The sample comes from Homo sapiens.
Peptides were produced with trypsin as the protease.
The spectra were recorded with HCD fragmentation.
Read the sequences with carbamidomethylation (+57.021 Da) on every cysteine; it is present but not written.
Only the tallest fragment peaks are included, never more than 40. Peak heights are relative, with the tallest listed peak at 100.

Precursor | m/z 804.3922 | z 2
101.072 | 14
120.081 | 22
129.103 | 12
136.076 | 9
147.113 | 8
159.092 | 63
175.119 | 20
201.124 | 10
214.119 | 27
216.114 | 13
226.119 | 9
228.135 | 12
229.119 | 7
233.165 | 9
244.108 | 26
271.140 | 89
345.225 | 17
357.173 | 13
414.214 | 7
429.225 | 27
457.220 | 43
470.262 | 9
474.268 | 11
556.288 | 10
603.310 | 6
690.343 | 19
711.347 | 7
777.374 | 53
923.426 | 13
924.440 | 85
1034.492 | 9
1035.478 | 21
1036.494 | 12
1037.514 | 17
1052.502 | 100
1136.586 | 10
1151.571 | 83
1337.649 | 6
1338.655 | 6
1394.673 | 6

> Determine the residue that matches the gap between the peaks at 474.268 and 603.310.
The separation is 129.042, consistent with glutamate (E) at residue mass 129.043.

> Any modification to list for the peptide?
Yes. To report: carbamylation on the N-terminus.

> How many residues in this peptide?
It contains 14 residues.

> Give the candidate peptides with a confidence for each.
[+43.0058]-GLGWVQFSSEEGLR - almost certain

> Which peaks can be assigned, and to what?
101.07 is Q immonium; 120.08 is F immonium; 159.09 is W immonium; 175.12 is y1; 214.12 is b2; 216.11 is internal GW-CO; 228.14 is internal VQ; 244.11 is internal GW; 271.14 is b3; 345.23 is y3; 414.21 is internal WVQ; 429.23 is a4; 457.22 is b4; 474.27 is y4; 556.29 is b5; 603.31 is y5; 690.34 is y6; 777.37 is y7; 924.44 is y8; 1034.49 is y9-H2O; 1035.48 is y9-NH3; 1052.50 is y9; 1151.57 is y10; 1337.65 is y11; 1338.66 is y11 M+1; 1394.67 is y12

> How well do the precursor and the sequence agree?
The calculated value is m/z 804.3943, and the resulting error is -2.6 ppm.

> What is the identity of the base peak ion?
For m/z 1052.502, the assignment is y9: the last 9 residues (QFSSEEGLR), charge 1+.

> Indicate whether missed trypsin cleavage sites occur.
It has none.